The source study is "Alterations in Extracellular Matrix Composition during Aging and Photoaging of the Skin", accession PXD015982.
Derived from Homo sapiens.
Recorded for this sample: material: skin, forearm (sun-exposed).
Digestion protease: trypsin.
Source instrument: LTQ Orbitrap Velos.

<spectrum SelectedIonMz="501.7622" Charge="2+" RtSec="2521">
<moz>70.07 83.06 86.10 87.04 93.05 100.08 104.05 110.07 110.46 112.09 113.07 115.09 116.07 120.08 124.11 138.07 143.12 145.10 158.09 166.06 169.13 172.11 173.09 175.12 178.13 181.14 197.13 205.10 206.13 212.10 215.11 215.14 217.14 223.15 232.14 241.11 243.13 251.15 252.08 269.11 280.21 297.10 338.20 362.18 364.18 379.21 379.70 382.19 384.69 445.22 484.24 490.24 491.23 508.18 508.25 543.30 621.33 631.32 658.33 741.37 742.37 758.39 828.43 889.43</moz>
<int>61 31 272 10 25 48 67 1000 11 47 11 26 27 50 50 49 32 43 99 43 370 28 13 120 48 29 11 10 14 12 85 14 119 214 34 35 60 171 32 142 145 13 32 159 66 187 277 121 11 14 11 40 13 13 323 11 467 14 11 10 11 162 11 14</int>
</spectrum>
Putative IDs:
1. LMHLEFGR, probability 0.99
Modifications: none
Formula: C45H71N13O11S
Precursor mass error: -1.8 ppm
Explained intensity: 77%
Bonds covered: 7 of 7
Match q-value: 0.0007
Taxon: Homo sapiens
Observed mass: 1001.510 Da
Fragment ions: immonium L/I = 86.10, immonium M = 104.05, immonium H = 110.07, immonium R-NH3 = 112.09, immonium F = 120.08, y1-NH3 = 158.09, y1 = 175.12, int FG = 205.10, y2-NH3 = 215.11, a2 = 217.14, int HL-CO = 223.15, y2 = 232.14, int MH-CO = 241.11, int LE = 243.13, int HL = 251.15, int MH = 269.11, y3-NH3 = 362.18, b3-H2O = 364.18, y3 = 379.21, y6(2+) = 379.70, b3 = 382.19, y7(2+) = 445.22, y4-H2O = 490.24, y4-NH3 = 491.23, y4 = 508.25, y5 = 621.33, y6-NH3 = 741.37, y6 = 758.39, y7 = 889.43